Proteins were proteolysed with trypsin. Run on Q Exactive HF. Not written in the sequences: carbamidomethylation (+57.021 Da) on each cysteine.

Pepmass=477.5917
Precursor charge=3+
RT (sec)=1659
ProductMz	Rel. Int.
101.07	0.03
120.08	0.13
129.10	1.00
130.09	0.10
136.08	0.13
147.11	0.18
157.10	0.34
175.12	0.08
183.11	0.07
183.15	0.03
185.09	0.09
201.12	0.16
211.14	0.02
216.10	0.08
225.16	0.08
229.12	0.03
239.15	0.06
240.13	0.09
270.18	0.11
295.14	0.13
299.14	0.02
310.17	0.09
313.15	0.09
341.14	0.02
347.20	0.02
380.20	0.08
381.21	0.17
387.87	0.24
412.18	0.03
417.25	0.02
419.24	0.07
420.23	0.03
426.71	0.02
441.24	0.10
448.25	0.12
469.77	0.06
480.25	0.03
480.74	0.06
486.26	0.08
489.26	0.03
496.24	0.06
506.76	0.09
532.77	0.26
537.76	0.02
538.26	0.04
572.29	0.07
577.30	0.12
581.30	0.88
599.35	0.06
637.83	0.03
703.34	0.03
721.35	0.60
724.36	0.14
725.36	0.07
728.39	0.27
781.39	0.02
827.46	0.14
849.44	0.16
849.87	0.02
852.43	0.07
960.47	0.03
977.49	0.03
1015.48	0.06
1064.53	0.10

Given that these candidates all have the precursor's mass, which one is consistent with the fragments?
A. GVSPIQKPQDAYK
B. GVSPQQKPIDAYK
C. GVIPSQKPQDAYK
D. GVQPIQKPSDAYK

The answer is C. In terms of matched b and y ions, the counts are 10 for A, 6 for B, 14 for C and 6 for D.

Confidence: confident
Annotated peaks:
* 101.07 = imm(Q)
* 129.10 = a2
* 130.09 = y1-NH3
* 136.08 = imm(Y)
* 147.11 = y1
* 157.10 = b2
* 183.15 = int(IP-CO)
* 185.09 = int(PS)
* 211.14 = int(IP)
* 216.10 = int(SQ)
* 270.18 = b3
* 295.14 = int(PSQ-H2O)
* 310.17 = y2
* 313.15 = int(PSQ)
* 341.14 = int(PQD)
* 347.20 = b7-NH3++
* 381.21 = y3
* 387.87 = y10+++
* 441.24 = int(PSQK)
* 480.25 = y8-H2O++
* 480.74 = y8-NH3++
* 489.26 = y8++
* 496.24 = y4
* 532.77 = y9++
* 572.29 = y10-H2O++
* 581.30 = y10++
* 637.83 = y11++
* 703.34 = y6-H2O
* 721.35 = y6
* 849.44 = y7
* 960.47 = y8-NH3
* 977.49 = y8
* 1064.53 = y9
Apparently also in the isolation window: KVELPVDR/2 at m/z 478.28, with y1 175.12, y4 486.26, y5 599.35, y6 728.39, y7 827.46